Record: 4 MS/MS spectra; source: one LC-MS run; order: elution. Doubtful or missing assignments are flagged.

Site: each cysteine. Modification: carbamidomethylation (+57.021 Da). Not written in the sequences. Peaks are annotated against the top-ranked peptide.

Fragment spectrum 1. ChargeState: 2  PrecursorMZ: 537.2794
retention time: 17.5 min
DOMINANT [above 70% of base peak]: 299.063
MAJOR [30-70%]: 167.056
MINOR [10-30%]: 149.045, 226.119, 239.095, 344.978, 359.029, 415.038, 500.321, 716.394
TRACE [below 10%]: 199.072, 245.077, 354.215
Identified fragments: {"245.077": "b(2)", "500.321": "y(4)", "716.394": "y(6)"}
First choice: EDISEPQKK - 90%
Intensity explained: 17%

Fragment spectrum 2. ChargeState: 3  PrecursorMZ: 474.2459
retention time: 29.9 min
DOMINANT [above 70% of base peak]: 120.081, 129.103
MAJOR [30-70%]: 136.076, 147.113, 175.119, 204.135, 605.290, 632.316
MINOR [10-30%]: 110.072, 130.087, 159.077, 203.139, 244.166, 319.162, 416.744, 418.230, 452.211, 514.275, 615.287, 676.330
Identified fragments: no ion series assigned
First choice: no reliable match

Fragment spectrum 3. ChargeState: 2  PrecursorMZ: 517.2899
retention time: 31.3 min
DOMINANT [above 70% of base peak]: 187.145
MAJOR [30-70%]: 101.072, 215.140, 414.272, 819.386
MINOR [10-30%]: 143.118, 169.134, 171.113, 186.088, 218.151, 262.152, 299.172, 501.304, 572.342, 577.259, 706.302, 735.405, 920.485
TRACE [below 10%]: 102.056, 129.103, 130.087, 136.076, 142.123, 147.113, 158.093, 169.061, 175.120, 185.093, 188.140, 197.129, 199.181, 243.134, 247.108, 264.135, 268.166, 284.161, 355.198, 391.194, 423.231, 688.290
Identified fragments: {"101.072": "imm(Q)", "129.103": "y(1)-H2O", "130.087": "y(1)-NH3", "136.076": "imm(Y)", "143.118": "a(2)", "147.113": "y(1)", "171.113": "b(2)", "218.151": "y(2)", "268.166": "PVA internal", "284.161": "SPV internal", "299.172": "b(3)", "355.198": "ASPV internal", "414.272": "y(4)", "423.231": "y(8)-H2O++", "501.304": "y(5)", "572.342": "y(6)", "735.405": "y(7)", "920.485": "y(9)"}
First choice: LGQYASPVAK - 99%
Intensity explained: 44%

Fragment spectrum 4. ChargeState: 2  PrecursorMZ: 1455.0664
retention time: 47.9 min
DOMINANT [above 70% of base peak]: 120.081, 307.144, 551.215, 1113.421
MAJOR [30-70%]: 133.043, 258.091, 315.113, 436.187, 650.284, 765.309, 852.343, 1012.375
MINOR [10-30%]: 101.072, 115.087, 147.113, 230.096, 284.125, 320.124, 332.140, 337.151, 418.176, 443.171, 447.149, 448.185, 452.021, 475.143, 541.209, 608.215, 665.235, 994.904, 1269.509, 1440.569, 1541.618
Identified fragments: {"101.072": "imm(Q)", "120.081": "imm(F)", "133.043": "imm(C(cam))", "147.113": "y(1)", "230.096": "PC-CO internal", "258.091": "PC internal", "284.125": "PEG internal", "307.144": "y(2)", "315.113": "CGP internal", "320.124": "b(3)", "418.176": "y(3)-H2O", "436.187": "y(3)", "443.171": "QCGP internal", "448.185": "b(4)", "475.143": "CGPC internal", "541.209": "PCPEG internal", "551.215": "y(4)", "608.215": "b(5)", "650.284": "y(5)", "665.235": "b(6)", "765.309": "y(6)", "852.343": "y(7)", "1012.375": "y(8)", "1113.421": "y(9)", "1269.509": "y(11)", "1440.569": "y(13)", "1541.618": "y(14)"}
First choice: DGFQCGPCPEGYTGNGVTCSDVDECK - 99%
Intensity explained: 90%

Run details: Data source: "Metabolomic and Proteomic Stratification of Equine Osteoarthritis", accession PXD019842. Taxon: Equus caballus. Sample conditions: material: synovial fluid; extract: ProteoMiner depleted. Proteolytic enzyme: trypsin. Spectra were acquired on Q Exactive.